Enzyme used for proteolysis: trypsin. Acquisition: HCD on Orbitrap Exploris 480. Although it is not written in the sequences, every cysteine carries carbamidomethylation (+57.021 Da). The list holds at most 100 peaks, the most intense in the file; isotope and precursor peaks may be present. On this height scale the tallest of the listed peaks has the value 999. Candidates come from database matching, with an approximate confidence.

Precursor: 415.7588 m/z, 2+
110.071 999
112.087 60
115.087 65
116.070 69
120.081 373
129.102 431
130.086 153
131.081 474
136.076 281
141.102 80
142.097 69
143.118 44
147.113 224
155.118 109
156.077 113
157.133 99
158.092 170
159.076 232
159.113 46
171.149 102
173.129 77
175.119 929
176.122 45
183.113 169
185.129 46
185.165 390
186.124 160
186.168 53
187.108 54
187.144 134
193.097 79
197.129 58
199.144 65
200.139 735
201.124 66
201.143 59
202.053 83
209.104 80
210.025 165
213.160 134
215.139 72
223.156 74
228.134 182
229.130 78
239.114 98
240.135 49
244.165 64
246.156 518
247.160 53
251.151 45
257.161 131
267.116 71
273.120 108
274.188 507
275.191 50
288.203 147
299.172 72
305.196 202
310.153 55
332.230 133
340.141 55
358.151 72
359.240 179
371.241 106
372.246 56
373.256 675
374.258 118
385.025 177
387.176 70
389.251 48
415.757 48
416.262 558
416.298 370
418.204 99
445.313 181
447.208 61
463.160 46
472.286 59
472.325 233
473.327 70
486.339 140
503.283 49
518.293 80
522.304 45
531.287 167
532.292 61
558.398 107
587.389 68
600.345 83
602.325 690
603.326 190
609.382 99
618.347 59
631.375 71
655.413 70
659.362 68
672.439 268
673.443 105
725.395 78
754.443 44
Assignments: a2 (131.08), y1-H2O (129.10), y6 (672.44), b2 (159.08), y1 (147.11), y4 (445.31), y1-NH3 (130.09), y3 (332.23), b3 (273.12), y5 (558.40), y6 isotope (673.44), y6-NH3 (655.41), parent++ (415.76)
Possible sequences:
1. SANLLGKK	high, 90%
PTMs: none
Elemental formula: C36H67N11O11
Calculated mass: 829.5022 Da
Precursor error: +1.1 ppm
Matched intensity: 16%
Bond coverage: 5 of 7
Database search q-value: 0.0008
Observed mass: 829.503 Da
Termini: one end was not made by the enzyme